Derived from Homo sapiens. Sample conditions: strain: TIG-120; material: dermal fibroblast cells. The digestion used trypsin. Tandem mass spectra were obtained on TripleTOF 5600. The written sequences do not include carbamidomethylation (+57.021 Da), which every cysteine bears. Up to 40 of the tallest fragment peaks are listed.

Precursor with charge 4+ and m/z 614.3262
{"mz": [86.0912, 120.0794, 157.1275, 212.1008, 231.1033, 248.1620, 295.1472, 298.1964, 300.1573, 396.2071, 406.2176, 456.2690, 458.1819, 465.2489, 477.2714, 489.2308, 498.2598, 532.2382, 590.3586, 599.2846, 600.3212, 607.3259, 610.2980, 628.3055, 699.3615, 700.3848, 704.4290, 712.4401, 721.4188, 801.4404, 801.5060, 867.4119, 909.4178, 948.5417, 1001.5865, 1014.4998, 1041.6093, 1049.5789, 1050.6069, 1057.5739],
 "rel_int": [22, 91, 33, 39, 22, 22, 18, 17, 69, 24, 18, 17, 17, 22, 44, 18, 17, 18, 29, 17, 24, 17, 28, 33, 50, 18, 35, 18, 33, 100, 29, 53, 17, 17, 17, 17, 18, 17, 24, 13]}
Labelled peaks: 248.1620: y2 +TK; 406.2176: y4 +SA; 477.2714: y5 +A; 590.3586: y6 +I; 801.4404: y8 +PN; 948.5417: y9 +F; 1049.5789: y10 +T; 300.1573: b3 +ALD; 699.3615: y13-NH3++; 909.4178: b10-H2O; 157.1275: a2; 212.1008: int. PN; 295.1472: int. FF; 120.0794: immonium F
Assignment: ALDLPSSGEGLAFFTFPNIASATK, probable
Mods: none
Elemental formula: C113H172N26O35
Error: +11.3 ppm
Bonds covered: 8 of 23
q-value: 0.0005
Source protein: Heme oxygenase 1 (HMOX1, P09601)
Neutral mass: 2453.276 Da
Order taken from the database: A1-D3, L4-F14, P17-N18, S21-A22, T23-K24